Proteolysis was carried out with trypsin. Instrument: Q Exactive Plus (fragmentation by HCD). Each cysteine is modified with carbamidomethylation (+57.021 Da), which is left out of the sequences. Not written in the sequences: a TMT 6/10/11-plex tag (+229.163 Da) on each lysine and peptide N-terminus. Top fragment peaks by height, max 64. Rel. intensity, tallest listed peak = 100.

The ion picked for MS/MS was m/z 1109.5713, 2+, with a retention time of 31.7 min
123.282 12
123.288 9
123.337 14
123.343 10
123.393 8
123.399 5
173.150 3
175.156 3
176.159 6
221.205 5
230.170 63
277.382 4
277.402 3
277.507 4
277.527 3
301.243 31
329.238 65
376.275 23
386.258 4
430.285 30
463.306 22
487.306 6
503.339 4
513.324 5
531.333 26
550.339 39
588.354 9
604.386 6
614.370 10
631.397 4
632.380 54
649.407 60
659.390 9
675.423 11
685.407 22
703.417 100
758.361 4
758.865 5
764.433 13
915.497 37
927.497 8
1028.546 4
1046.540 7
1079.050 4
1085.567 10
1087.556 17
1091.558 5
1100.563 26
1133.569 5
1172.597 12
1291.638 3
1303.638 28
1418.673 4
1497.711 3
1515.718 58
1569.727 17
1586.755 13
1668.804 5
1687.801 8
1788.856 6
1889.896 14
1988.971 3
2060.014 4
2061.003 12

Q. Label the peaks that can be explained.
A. {"y1": 376.275, "y2": 463.306, "y3": 550.339, "y4": 649.407, "y5": 764.433, "y6": 927.497, "y7": 1028.546, "y8": 1085.567, "y9": 1172.597, "y10": 1303.638, "y11": 1418.673, "y12": 1515.718, "y12++": 758.361, "y13": 1586.755, "y14": 1687.801, "y15": 1788.856, "y16": 1889.896, "b1": 329.238, "b2": 430.285, "b3": 531.333, "b4": 632.380, "b5": 703.417, "b7": 915.497, "b8": 1046.540, "b9": 1133.569, "b11": 1291.638, "b13": 1569.727, "b14": 1668.804, "y4-H2O": 631.397, "y12-H2O": 1497.711, "b3-H2O": 513.324, "b4-H2O": 614.370, "b5-H2O": 685.407, "a1": 301.243, "a3": 503.339, "a4": 604.386, "a5": 675.423, "precursor-H2O++": 1100.563, "intact tag": 230.170, "y12++ isotope": 758.865}

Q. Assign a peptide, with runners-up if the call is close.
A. VTTTAPDMSGTYDVSSK
Confidence: 0.99

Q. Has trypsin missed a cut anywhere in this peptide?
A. Count: 0.